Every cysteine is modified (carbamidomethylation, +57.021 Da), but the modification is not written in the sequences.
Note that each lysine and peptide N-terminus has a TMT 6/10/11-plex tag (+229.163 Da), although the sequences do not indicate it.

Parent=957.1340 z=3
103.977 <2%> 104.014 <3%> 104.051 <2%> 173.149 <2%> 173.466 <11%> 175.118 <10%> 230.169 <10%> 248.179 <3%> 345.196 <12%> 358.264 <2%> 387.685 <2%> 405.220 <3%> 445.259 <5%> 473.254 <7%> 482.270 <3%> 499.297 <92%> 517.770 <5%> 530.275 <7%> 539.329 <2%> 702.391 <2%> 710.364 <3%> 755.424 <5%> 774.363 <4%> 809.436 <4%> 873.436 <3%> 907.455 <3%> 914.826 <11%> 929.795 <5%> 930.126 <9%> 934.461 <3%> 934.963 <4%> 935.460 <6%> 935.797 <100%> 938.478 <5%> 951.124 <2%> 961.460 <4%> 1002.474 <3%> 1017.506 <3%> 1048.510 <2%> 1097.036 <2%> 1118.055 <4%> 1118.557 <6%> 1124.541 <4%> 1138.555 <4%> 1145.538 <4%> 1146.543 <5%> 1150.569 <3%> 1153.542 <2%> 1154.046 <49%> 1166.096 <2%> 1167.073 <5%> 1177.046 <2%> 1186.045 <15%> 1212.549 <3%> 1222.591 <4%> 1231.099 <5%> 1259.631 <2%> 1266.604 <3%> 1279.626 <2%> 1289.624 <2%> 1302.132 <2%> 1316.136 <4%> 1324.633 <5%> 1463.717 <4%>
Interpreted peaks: precursor-CH4SO+++ (935.797), y(5) (499.297), b(18)++ (1186.045), b(1) (345.196), y(1) (175.118), whole tag (230.169), b(2) (473.254), b(3) (530.275), y(16)++ M+2 (935.460), y(10)-NH3 (1146.543), y(9)++ (517.770), b(7)-CH4SO (938.478), a(2) (445.259), b(6)-CH4SO (809.436), b(5) (774.363), y(16)++ M+1 (934.963), y(13)-NH3 (1463.717), b(7) (1002.474), b(5)-CH4SO (710.364), y(5)-NH3 (482.270), b(6) (873.436), b(9)-CH4SO (1212.549), y(9)-NH3 (1017.506), y(16)++ (934.461), precursor-H2O+++ (951.124), Imm-M (104.051), b(18)-H2O++ (1177.046), y(18)++ (1048.510), y(11)-NH3 (1259.631)
Likeliest peptide: DQGPM(+15.99)VECNIGFIETYRDPAGVR (90%)
Modified residues: oxidation on M5
Calculated mass: 2868.3738 Da
Precursor mass error: +2.2 ppm
Explained intensity: 65%
Bonds covered: 9 of 22
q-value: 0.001
Source protein: Dipeptidyl peptidase 3 (CTHT_0009590, G0S0D1)
Observed mass: 2868.380 Da
Stretches of unproven order: P4-M5, C8-E14, T15-D18, P19-V22

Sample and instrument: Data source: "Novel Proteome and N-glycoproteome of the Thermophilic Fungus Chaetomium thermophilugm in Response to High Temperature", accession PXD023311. The specimen is from Thermochaetoides thermophila. Recorded for this sample: strain: CGMCC 3.17990; material: mycelium; medium: CCM medium; time: 3 days growth; temperature: 30, 50 and 55 °C mixed in one TMT set; fraction: 12. Digestion enzyme: trypsin. MS/MS on Q Exactive Plus, fragmentation by HCD.